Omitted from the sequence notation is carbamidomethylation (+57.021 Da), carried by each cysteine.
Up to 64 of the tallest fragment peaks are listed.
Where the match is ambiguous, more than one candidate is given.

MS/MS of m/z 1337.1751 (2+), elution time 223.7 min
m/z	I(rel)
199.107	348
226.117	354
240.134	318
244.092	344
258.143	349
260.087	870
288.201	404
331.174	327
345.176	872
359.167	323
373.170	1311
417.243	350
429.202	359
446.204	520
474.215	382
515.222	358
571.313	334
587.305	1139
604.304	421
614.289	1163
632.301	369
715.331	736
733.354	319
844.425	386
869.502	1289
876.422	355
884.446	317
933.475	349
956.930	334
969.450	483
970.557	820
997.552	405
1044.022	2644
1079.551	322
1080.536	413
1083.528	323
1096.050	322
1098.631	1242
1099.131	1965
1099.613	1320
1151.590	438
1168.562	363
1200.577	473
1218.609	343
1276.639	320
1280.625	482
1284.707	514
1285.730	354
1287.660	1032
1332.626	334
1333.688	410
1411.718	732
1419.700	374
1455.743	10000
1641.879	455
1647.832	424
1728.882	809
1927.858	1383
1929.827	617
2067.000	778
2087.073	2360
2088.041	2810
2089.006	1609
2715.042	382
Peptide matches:
* DSGLITPGGFSSVPAGMETPELIELR (prob. 90%)
Modifications: none | Monoisotopic mass: 2672.3367 Da | Precursor mass error: -0.4 ppm | Intensity explained: 53% | Cleavages seen: 12 of 25 | Measured neutral mass: 2672.336 Da | Residues the ladder does not order: D1-G3, I5-T6, P7-F10, S12-V13, P14-A15, G16-M17, P20-I23, L25-R26
Ions assigned:
* 199.107 = internal-TP
* 226.117 = internal-PAG
* 240.134 = internal-SGL-H2O
* 258.143 = internal-SGL
* 260.087 = b3
* 288.201 = y2
* 345.176 = a4
* 373.170 = b4
* 417.243 = y3
* 446.204 = internal-PGGFS
* 587.305 = b6
* 869.502 = y7
* 970.557 = y8
* 1044.022 = y20^2
* 1099.613 = y9
* 1200.577 = b13-H2O
* 1218.609 = b13
* 1287.660 = y11
* 1455.743 = y13
* 1641.879 = y15
* 1728.882 = y16
* 2087.073 = y20

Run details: The sample was taken from Homo sapiens. Recorded for this sample: strain: K562; treatment: none (nuclear proteome); extract: nuclear extract, FASP digest; method: label-free, UPS2 spike-in. The data were collected using HCD fragmentation.